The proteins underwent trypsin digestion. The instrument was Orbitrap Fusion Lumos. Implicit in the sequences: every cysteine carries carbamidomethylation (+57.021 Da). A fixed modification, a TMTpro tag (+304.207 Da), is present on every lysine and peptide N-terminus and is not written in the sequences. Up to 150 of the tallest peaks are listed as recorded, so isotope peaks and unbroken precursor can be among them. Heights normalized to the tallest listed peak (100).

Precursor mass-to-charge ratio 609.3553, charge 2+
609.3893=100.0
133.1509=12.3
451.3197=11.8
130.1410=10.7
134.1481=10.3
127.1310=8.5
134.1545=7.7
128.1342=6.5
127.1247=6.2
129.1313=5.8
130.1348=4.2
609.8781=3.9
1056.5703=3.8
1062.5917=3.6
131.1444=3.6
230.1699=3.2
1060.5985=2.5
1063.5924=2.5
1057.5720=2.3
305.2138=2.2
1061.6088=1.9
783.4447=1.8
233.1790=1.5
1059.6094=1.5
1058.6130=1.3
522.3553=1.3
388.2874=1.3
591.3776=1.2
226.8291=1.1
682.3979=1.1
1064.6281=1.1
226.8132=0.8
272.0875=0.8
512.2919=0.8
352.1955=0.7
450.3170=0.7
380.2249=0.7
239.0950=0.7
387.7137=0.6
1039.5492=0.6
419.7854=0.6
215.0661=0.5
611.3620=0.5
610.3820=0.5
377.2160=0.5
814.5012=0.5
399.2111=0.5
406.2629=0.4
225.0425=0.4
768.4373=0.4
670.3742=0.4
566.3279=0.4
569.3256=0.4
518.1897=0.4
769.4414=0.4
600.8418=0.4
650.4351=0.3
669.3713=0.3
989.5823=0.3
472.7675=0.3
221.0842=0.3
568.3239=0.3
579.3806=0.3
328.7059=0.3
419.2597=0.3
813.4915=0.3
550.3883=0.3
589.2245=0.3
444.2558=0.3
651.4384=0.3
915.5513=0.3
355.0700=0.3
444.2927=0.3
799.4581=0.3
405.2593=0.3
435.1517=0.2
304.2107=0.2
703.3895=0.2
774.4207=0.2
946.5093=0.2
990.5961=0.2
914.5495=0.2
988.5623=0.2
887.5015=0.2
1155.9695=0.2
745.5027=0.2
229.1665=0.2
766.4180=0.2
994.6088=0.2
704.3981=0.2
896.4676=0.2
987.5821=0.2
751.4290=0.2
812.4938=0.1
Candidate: NFHAIGVR
Match probability: 90%
Not ruled out: n/a
Elemental formula: C49[13C]7H89N15[15N]2O13
Monoisotopic mass: 1216.7001 Da
Mass error: -3.4 ppm
Share of listed intensity explained: 33%
Precursor neutral mass: 1216.696 Da
Residues the ladder does not order: V7-R8
Labelled peaks: 133.1509 -> reporter ion, 130.1410 -> reporter ion, 134.1481 -> reporter ion, 127.1310 -> reporter ion, 134.1545 -> reporter ion, 128.1342 -> reporter ion, 127.1247 -> reporter ion, 129.1313 -> reporter ion, 130.1348 -> reporter ion, 131.1444 -> reporter ion, 305.2138 -> cleaved tag, 387.7137 -> b4++, 566.3279 -> b2+, 600.8418 -> prec-NH3++, 472.7675 -> b6++, 419.2597 -> b1+, 444.2558 -> b5++, 444.2927 -> y4+, 799.4581 -> y7+, 703.3895 -> b3+, 774.4207 -> b4+, 887.5015 -> b5+, 704.3981 -> b3+ isotope